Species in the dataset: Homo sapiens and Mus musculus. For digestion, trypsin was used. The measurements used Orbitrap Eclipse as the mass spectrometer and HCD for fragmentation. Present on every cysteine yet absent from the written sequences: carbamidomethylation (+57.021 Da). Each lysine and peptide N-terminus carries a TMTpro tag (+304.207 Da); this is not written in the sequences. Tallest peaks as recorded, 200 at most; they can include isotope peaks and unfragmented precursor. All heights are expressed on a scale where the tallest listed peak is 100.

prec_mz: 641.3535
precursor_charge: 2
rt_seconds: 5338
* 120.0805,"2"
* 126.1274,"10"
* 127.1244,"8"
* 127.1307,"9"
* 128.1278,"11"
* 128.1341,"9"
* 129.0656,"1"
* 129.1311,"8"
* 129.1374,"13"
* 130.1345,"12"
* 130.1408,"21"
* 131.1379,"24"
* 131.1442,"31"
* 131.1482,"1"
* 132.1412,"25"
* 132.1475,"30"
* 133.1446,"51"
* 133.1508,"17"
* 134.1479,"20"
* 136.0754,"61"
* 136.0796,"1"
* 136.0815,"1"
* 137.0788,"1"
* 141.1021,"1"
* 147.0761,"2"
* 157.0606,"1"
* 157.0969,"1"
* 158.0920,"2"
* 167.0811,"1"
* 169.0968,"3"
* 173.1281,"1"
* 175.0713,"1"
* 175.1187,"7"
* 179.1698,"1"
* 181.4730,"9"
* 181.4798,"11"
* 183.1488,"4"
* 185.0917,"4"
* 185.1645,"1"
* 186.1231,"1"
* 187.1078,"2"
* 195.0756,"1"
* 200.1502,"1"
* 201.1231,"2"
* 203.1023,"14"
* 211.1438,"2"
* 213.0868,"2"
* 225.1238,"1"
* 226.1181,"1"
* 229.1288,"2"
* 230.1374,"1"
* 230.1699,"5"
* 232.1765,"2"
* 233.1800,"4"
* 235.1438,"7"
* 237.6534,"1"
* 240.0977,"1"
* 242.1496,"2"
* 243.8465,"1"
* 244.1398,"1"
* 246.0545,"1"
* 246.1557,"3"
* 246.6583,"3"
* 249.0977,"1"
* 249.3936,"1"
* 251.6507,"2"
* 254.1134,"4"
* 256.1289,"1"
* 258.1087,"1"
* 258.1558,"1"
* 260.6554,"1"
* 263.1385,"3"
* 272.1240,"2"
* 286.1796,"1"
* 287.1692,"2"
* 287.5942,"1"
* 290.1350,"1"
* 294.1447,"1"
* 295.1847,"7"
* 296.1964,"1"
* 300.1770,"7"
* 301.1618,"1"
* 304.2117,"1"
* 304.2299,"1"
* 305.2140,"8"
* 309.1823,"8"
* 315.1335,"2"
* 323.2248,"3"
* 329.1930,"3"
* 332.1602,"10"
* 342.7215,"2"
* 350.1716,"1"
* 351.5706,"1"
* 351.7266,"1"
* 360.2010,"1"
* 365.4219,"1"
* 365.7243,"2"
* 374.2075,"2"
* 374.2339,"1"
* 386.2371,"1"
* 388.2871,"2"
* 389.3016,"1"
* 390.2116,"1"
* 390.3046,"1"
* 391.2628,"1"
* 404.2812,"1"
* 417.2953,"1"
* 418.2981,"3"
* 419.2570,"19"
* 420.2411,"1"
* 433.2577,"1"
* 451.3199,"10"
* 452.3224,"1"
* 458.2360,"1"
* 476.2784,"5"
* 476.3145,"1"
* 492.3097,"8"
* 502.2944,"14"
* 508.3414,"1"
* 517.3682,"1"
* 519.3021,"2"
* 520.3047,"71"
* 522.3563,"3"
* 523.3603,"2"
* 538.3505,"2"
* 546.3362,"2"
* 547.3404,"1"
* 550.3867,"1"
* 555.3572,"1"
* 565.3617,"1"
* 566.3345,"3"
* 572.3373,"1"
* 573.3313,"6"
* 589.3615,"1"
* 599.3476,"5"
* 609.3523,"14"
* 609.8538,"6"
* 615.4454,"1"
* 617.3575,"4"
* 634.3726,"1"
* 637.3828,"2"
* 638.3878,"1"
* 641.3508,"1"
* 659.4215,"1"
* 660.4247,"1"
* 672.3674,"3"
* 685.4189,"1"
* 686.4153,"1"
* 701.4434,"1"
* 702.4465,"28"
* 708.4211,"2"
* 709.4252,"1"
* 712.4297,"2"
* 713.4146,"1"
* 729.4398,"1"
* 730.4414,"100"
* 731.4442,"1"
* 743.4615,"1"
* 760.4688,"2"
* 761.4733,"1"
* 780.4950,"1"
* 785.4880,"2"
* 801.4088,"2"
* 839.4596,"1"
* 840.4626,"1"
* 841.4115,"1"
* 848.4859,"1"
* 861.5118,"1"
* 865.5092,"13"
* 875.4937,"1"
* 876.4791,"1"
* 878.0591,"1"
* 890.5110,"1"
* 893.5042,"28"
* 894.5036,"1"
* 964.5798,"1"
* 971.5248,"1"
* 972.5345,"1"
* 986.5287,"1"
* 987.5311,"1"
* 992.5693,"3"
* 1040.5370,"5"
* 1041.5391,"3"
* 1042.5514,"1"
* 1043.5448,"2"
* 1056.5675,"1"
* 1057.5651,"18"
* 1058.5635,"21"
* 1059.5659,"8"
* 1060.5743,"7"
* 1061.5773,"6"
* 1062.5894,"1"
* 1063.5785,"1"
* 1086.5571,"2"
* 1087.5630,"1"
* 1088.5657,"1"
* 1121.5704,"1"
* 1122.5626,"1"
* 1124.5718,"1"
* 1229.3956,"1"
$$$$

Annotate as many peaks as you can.
203.1023  y2+ +SP
290.1350  y3+ +S
419.2570  b1+ +N
520.3047  b2+ +T
617.3575  b3+ +P
730.4414  b4+ +I
893.5042  b5+ +Y
992.5693  b6+ +V
185.0917  y2-H2O+
272.1240  y3-H2O+
502.2944  b2-H2O+
599.3476  b3-H2O+
712.4297  b4-H2O+
713.4146  b4-NH3+
875.4937  b5-H2O+
876.4791  b5-NH3+
391.2628  a1+
492.3097  a2+
589.3615  a3+
702.4465  a4+
865.5092  a5+
964.5798  a6+
641.3508  parent++
147.0761  int. SS-CO
157.0606  int. SS-H2O
169.0968  int. VS-H2O
175.0713  int. SS
183.1488  int. PI-CO
187.1078  int. VS
211.1438  int. PI
235.1438  int. YV-CO
263.1385  int. YV
332.1602  int. YVS-H2O
350.1716  int. YVS
374.2075  int. PIY
136.0754  imm(Y)
305.2140  tag ion
126.1274  reporter
127.1244  reporter
127.1307  reporter
128.1278  reporter
128.1341  reporter
129.1311  reporter
129.1374  reporter
130.1345  reporter
130.1408  reporter
131.1379  reporter
131.1442  reporter
131.1482  reporter
132.1412  reporter
132.1475  reporter
133.1446  reporter
133.1508  reporter
134.1479  reporter
137.0788  imm(Y) M+1
731.4442  b4+ M+1
894.5036  b5+ M+1

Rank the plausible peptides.
NTPIYVSSP (very strong)

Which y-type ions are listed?
y2 and y3.